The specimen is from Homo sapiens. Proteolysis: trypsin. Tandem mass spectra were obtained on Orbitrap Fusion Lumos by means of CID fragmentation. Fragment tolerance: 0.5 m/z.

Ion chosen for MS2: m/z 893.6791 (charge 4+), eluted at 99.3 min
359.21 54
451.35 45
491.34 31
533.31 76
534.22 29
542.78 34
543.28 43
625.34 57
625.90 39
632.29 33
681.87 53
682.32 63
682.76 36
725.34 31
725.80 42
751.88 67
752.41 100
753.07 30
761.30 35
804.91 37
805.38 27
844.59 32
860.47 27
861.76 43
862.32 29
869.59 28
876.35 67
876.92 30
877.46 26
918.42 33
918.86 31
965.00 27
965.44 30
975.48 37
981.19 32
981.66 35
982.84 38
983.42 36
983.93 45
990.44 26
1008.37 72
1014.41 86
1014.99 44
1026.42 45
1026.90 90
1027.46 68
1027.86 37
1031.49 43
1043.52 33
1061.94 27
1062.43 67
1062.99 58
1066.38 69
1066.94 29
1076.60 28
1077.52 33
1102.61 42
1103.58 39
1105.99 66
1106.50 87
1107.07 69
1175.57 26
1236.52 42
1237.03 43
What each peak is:
* 1026.90 = y20 2+
* 533.31 = y5
* 1062.43 = y21 2+
* 359.21 = y3
* 861.76 = y17 2+
* 1102.61 = b9
* 982.84 = y19 2+
* 918.42 = y18 2+
* 632.29 = y6
* 491.34 = b2
* 534.22 = y5 isotope
* 1066.94 = b19-H2O 2+
* 1076.60 = y11
* 990.44 = b17 2+
* 1175.57 = b21-H2O 2+ or b21-NH3 2+
Top candidate: [TMTpro]-DAPSGIGSIFLSASELEDGSEEMGQGAVSSSPR, 0.90
Modifications: a TMTpro tag on the N-terminus
Monoisotopic mass: 3570.6956 Da
Error: -2.3 ppm
Bonds covered: 12 of 32
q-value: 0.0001
Precursor neutral mass: 3570.687 Da
Order not shown by the fragments: D1-A2, P3-I9, F10-S12, D18-E22, M23-A27, S31-R33